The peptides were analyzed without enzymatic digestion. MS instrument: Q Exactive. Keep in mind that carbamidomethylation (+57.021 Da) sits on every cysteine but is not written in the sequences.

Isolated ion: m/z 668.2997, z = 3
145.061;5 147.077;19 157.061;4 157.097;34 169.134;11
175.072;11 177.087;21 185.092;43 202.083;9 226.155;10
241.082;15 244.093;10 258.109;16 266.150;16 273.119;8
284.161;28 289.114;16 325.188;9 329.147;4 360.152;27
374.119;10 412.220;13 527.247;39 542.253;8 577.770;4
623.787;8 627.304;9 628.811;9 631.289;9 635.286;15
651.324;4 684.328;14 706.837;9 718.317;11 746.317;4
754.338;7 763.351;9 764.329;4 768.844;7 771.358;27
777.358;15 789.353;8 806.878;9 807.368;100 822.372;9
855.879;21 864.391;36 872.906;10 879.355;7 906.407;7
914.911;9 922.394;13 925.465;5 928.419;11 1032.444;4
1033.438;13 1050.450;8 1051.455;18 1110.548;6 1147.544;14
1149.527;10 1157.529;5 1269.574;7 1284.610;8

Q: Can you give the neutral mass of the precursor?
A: 2001.877 Da; that is (m/z − 1.00728) times 3.

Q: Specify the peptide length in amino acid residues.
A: It has 18 residues.

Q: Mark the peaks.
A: 147.077 -> a2; 157.061 -> b2-H2O; 175.072 -> b2; 258.109 -> y2-H2O; 273.119 -> SNA internal; 289.114 -> b3; 329.147 -> QEA internal; 360.152 -> b4; 374.119 -> y3-NH3; 706.837 -> b13(2+); 764.329 -> y13-NH3(2+); 771.358 -> b14(2+); 806.878 -> b15(2+); 822.372 -> y14(2+); 855.879 -> b16-NH3(2+); 864.391 -> b16(2+); 906.407 -> y16-NH3(2+); 914.911 -> y16(2+); 928.419 -> b17(2+); 1147.544 -> b11; 1284.610 -> b12

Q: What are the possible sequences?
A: SSNAVYRAPSNHQEADQE
Probability: 99%
Also possible: none

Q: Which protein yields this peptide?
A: Equilibrative nucleoside transporter 3 (Slc29a3, Q99P65, Mus musculus), residues 12 to 29.